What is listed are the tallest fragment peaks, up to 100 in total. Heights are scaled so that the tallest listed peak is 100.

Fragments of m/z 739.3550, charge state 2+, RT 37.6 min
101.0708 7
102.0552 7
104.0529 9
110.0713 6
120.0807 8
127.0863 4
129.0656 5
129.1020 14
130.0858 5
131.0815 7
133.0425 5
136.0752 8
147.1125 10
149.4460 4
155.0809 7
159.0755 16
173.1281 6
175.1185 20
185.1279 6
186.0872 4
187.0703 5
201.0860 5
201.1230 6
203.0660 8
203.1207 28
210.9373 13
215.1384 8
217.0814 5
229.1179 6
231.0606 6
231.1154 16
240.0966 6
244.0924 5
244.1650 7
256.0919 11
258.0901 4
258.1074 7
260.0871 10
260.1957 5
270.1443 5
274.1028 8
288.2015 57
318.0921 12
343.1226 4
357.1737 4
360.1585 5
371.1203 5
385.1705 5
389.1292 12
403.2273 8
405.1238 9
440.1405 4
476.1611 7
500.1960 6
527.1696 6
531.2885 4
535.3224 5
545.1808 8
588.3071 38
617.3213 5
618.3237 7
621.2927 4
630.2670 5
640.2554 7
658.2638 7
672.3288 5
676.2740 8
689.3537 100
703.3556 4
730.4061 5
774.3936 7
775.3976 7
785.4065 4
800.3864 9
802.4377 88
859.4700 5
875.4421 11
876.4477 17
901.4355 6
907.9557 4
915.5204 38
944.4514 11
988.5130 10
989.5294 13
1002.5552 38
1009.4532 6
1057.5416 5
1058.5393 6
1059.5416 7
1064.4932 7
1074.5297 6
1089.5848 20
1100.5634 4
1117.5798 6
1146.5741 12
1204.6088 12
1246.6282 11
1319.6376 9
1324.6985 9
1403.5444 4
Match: ASDDSSLITGQDIR (prob. 99%)
Modifications: none; Formula: C59H100N18O26; Error: -6.9 ppm; Backbone bonds with an ion: 12 of 13; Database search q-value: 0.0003; Source protein: Dehydrogenase/reductase SDR family member 6 (LOC116290964, A0A6P8HG57); Location: 232-245
Peaks accounted for: 101.0708 is imm Q, 131.0815 is a2, 159.0755 is b2, 173.1281 is int SL-CO, 175.1185 is y1, 186.0872 is int GQ, 201.1230 is int SL, 203.0660 is int SD, 215.1384 is int IT, 229.1179 is int DI, 231.0606 is int DD, 244.0924 is int QD, 256.0919 is b3-H2O, 274.1028 is b3, 288.2015 is y2, 318.0921 is int SDD, 357.1737 is int QDI, 371.1203 is b4-H2O, 389.1292 is b4, 403.2273 is y3, 405.1238 is int SDDS, 476.1611 is b5, 531.2885 is y4, 545.1808 is b6-H2O, 588.3071 is y5, 658.2638 is b7-H2O, 672.3288 is y6-NH3, 676.2740 is b7, 689.3537 is y6, 785.4065 is y7-NH3, 802.4377 is y7, 915.5204 is y8, 1002.5552 is y9, 1089.5848 is y10, 1204.6088 is y11, 1319.6376 is y12

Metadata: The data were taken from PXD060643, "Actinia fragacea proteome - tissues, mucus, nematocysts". In terms of species, the sample is from Actinia fragacea. Proteolysis was carried out with trypsin. Acquisition details: instrument Q Exactive HF, fragmentation HCD.